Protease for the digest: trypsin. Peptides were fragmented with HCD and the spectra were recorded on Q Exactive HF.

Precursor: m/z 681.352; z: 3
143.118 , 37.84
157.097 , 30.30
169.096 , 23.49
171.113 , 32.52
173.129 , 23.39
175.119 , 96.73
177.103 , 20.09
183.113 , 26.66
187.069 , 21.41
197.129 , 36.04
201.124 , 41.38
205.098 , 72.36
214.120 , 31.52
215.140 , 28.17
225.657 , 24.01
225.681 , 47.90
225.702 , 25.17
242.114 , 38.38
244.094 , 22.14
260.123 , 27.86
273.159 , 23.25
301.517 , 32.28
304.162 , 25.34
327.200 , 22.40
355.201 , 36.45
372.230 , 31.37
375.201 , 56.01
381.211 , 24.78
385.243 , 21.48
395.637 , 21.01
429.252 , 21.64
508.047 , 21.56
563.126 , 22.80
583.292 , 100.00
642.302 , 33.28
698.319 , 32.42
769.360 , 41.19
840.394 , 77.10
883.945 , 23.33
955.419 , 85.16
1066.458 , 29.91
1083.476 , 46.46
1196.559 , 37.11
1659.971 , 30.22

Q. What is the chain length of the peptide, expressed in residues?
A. 20 amino acid residues.

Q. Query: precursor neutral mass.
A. The calculation (m/z − 1.00728) × 3 returns 2041.034 Da.

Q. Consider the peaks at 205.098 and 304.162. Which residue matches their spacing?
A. gap=99.064; residue=valine (V); residue mass=99.068

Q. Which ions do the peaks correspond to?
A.
583.292	y5
175.119	y1
955.419	y9
840.394	y8
205.098	b2
375.201	y3
1083.476	y10
201.124	internal SL
769.360	y7
242.114	internal TAS-H2O
143.118	internal GL-CO
1196.559	y11
197.129	internal LT-H2O
642.302	y12++
171.113	internal GL
698.319	y6
214.120	internal GVG
157.097	internal GV
1066.458	y10-NH3
215.140	internal LT
260.123	internal TAS
183.113	internal SL-H2O
304.162	b3
173.129	internal SL-CO
327.200	internal GVGL
244.094	internal QD
385.243	internal GLLT
187.069	internal DA
177.103	a2

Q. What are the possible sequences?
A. {"FGVGLLTASLQDAADHAAER": "near certain"}

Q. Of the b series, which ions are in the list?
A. b2 and b3.

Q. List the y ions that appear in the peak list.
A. y1, y3, y5, y6, y7, y8, y9, y10, y11 and y12.